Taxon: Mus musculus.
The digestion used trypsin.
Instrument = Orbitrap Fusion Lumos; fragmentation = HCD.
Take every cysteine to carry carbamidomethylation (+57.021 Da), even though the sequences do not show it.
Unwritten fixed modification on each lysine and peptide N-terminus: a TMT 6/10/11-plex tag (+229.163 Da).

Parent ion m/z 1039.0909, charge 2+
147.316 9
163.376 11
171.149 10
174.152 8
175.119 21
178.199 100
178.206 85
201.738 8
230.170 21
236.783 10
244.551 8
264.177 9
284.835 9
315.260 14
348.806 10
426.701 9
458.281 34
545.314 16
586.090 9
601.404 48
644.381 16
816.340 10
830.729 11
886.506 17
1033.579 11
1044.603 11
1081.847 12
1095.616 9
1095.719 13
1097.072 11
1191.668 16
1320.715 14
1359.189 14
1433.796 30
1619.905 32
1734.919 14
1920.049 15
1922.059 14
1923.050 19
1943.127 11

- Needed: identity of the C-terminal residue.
  Arginine, i.e. R.

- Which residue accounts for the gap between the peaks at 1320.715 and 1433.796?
  A gap of 113.081 fits leucine or isoleucine (L/I), residue mass 113.084.

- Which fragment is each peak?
  175.119,y1
601.404,y5
1044.603,y9
1191.668,y10
1320.715,y11
1433.796,y12
1619.905,y14
1734.919,y15
458.281,b2
545.314,b3
644.381,b4
886.506,b6
1033.579,b7
315.260,a1
230.170,cleaved tag

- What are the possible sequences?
  LDSVIEFSIQDSLLIR
Reliability: 0.99

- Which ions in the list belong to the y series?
  y1, y5, y9, y10, y11, y12, y14 and y15.

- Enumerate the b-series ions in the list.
  b2, b3, b4, b6 and b7.

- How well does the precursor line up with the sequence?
  The deviation from the calculated m/z of 1039.0908 is +0.1 ppm.

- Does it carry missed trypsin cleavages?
  Count: 0.